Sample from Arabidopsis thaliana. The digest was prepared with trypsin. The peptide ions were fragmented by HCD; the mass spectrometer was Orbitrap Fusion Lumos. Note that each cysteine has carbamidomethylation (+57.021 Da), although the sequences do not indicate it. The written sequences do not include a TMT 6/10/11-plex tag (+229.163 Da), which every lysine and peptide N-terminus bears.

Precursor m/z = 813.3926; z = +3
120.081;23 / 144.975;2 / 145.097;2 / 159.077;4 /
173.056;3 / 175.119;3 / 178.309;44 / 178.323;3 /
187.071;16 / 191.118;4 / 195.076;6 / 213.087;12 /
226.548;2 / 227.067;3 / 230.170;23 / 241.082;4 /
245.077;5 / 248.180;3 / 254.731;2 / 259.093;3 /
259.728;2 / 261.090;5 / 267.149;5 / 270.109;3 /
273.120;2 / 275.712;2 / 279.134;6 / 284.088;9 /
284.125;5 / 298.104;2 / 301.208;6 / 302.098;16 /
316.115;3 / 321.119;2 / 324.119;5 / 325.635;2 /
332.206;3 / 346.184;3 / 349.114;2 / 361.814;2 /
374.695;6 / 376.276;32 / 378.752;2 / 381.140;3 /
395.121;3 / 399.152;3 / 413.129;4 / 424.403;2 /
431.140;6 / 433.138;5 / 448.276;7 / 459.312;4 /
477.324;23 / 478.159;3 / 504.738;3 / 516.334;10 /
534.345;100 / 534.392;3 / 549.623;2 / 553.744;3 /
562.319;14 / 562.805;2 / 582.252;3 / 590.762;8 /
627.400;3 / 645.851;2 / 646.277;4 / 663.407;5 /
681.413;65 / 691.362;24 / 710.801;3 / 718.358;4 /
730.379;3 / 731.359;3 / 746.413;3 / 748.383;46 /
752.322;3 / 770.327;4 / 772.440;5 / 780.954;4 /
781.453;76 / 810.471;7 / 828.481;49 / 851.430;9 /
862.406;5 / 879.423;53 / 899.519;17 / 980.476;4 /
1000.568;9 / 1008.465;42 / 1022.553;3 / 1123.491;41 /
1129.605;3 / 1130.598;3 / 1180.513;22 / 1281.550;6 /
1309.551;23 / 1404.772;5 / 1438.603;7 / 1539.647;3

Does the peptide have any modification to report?
No, none.

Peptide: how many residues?
Number of residues: 18.

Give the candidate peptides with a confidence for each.
AFNEGMEDGEETAFFGTK
Probability: 99%
Other candidates: none

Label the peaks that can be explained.
- imm(F), 120.081
- internal GT, 159.077
- internal DG, 173.056
- internal EG, 187.071
- internal ED-H2O, 227.067
- cleaved tag, 230.170
- internal EE-H2O, 241.082
- internal ED, 245.077
- internal EE, 259.093
- internal ME, 261.090
- internal EDG-H2O, 284.088
- internal GEE-H2O, 298.104
- b1, 301.208
- internal EDG, 302.098
- internal GEE, 316.115
- y4-H2O^2, 332.206
- y1, 376.276
- internal EDGE, 431.140
- internal GMED, 433.138
- b2, 448.276
- y2-H2O, 459.312
- y2, 477.324
- y3-H2O, 516.334
- y3, 534.345
- b3, 562.319
- y4-H2O, 663.407
- y4, 681.413
- b4, 691.362
- b5-H2O, 730.379
- b5-NH3, 731.359
- b5, 748.383
- y5-H2O, 810.471
- y5, 828.481
- a6, 851.430
- b6, 879.423
- y6, 899.519
- a7, 980.476
- y7, 1000.568
- b7, 1008.465
- b8, 1123.491
- y8, 1129.605
- b9, 1180.513
- b10, 1309.551
- b11, 1438.603
- b12, 1539.647